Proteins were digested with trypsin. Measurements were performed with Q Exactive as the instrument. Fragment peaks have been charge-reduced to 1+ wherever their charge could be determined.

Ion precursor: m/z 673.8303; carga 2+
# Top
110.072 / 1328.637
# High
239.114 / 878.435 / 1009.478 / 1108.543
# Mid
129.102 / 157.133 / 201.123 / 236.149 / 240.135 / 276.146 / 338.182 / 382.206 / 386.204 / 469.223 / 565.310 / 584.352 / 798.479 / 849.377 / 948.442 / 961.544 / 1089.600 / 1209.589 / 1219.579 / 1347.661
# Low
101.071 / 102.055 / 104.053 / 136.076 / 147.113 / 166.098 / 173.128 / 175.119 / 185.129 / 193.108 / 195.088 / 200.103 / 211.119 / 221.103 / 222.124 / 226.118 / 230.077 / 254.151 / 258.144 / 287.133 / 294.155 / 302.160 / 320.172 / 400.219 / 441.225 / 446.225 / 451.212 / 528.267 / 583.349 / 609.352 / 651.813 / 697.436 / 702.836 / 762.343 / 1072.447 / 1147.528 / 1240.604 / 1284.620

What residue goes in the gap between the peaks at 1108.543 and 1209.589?
A difference of 101.046 is observed; it matches threonine (T), residue mass 101.048.

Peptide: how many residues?
Residue count: 11.

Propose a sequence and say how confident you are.
HTVMPTDINYR - 99%

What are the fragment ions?
175.119 y_1; 565.310 y_4; 878.435 y_7; 1108.543 y_9; 1209.589 y_10; 239.114 b_2; 338.182 b_3; 469.223 b_4; 1009.478 b_9; 221.103 b_2-H2O; 320.172 b_3-H2O; 451.212 b_4-H2O; 211.119 a_2; 441.225 a_4; 173.128 int. TV-CO; 201.123 int. TV; 104.053 Imm-M; 110.072 Imm-H; 136.076 Imm-Y

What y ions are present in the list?
y1, y4, y7, y9 and y10.

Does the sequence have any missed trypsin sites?
No, none.